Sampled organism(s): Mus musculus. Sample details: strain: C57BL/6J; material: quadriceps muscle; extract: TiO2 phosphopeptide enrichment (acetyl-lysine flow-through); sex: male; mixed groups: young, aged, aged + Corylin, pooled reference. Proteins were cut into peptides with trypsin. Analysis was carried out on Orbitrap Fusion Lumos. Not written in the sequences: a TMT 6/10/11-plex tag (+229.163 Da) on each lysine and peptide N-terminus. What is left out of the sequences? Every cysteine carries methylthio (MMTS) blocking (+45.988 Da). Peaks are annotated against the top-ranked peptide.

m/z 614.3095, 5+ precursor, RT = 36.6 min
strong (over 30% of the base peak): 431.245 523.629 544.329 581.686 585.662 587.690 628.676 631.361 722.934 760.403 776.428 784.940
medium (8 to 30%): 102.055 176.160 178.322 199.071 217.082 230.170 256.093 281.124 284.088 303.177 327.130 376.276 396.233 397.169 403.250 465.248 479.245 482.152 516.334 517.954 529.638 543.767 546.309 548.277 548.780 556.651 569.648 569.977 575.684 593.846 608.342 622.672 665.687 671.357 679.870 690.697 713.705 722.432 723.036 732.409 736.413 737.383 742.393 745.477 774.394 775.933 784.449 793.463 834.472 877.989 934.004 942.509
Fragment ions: 102.055 -> E immonium, 199.071 -> int(SE-18), 217.082 -> int(SE), 230.170 -> tag ion, 396.233 -> y8^3, 403.250 -> a3, 431.245 -> b3, 516.334 -> a4, 523.629 -> y12^3, 544.329 -> b4, 556.651 -> y13^3, 585.662 -> y14^3, 593.846 -> y8^2, 628.676 -> y15^3, 631.361 -> b5, 671.357 -> y10-17^2, 679.870 -> y10^2, 690.697 -> y17^3, 732.409 -> a6, 736.413 -> y11^2, 742.393 -> b6-18, 760.403 -> b6, 775.933 -> y12-18^2, 776.428 -> y12-17^2, 784.940 -> y12^2, 834.472 -> y13^2, 877.989 -> y14^2, 934.004 -> y15-17^2, 942.509 -> y15^2
Hits:
1. GGSISEAS(+79.97)GEESVPLGDRGSQEKPR: 0.99
Calculated monoisotopic mass: 3066.5025 Da | Precursor mass error: +2.8 ppm | Bonds covered: 12 of 24 | Organism: Mus musculus | Order not shown by the fragments: G1-S3, A7-S8, G9-E10, G16-D17, R18-R25